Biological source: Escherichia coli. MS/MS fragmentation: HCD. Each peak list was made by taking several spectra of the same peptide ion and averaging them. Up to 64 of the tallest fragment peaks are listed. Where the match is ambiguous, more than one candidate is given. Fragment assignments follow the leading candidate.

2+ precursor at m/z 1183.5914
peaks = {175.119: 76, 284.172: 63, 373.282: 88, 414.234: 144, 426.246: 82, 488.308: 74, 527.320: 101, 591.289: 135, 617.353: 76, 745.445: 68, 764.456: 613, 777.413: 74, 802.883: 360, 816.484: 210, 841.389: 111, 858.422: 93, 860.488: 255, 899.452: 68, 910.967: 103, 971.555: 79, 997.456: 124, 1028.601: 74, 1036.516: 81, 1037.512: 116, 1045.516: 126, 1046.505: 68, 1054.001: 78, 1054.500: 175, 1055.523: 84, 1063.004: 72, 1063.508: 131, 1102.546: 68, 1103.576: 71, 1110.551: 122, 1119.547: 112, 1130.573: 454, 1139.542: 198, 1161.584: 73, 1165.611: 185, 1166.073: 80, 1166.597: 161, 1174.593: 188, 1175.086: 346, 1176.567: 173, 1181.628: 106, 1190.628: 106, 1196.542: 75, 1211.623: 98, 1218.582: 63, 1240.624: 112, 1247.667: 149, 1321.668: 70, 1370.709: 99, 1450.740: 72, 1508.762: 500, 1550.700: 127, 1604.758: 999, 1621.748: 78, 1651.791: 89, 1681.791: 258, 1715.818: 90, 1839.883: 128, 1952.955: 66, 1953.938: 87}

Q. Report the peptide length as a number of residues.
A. Residue count: 22.

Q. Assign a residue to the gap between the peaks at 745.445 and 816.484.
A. The two peaks differ by 71.039; this matches alanine (A), residue mass 71.037.

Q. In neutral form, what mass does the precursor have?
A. 2365.168 Da; that is (m/z − 1.00728) times 2.

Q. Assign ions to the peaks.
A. 373.28 -> y3 +LIK, 488.31 -> y4 +D, 617.35 -> y5 +E, 745.45 -> y6 +K, 816.48 -> y7 +A, 1190.63 -> y11, 1321.67 -> y12 +M, 1651.79 -> y15 +SNE, 1839.88 -> y17 +ST, 1952.96 -> y18 +I, 1063.00 -> y20^2 +GD, 1119.55 -> y21^2 +I, 414.23 -> b4, 527.32 -> b5 +I, 1045.52 -> b10, 1176.57 -> b11 +M, 1550.70 -> b15, 1621.75 -> b16 +A, 997.46 -> b19^2 +KED, 1054.00 -> b20^2 +L, 1110.55 -> b21^2 +I, 1054.50 -> y20-NH3^2, 899.45 -> b9-NH3, 1174.59 -> precursor-H2O^2, 1175.09 -> precursor-NH3^2, 1046.51 -> b10 iso1, 1063.51 -> y20^2 iso1, 1953.94 -> y18 iso1

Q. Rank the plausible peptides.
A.
1) KIGDISTSNEMSTADAKEDLIK, probability 99%

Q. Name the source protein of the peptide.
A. Uncharacterized protein YahO (yahO, P75694), residues 39 to 60.

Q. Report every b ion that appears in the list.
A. b4, b5, b10, b11, b15, b16, b19, b20 and b21.

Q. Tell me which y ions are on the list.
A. y3, y4, y5, y6, y7, y11, y12, y15, y17, y18, y20 and y21.